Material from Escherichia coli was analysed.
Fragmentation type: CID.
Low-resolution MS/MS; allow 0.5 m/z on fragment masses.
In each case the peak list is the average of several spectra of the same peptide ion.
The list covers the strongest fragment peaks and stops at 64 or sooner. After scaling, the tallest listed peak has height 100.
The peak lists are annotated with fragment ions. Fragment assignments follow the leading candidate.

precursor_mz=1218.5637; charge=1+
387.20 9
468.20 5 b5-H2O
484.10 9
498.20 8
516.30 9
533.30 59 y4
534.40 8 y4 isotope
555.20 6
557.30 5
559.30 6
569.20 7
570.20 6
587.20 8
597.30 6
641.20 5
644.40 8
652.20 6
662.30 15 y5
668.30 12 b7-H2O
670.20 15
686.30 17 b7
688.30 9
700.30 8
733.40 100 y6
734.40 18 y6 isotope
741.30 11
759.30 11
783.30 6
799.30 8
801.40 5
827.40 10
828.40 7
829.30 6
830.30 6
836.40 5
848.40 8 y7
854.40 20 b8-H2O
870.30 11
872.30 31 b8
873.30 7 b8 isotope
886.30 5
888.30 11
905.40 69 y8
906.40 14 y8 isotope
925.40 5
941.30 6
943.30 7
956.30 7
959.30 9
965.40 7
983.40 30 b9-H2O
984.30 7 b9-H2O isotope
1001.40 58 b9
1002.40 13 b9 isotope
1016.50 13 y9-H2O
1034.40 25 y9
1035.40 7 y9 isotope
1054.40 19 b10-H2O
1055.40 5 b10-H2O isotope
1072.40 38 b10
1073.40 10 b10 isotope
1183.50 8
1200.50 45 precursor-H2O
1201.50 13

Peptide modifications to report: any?
No.

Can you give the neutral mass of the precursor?
A neutral mass of 1217.556 Da follows from (m/z − 1.00728) × 1.

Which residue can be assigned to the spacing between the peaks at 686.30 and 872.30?
The gap equals 186.00 and corresponds to tryptophan (W), which has a residue mass of 186.08.

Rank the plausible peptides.
ALEGDAEWEAK
ID confidence: 0.99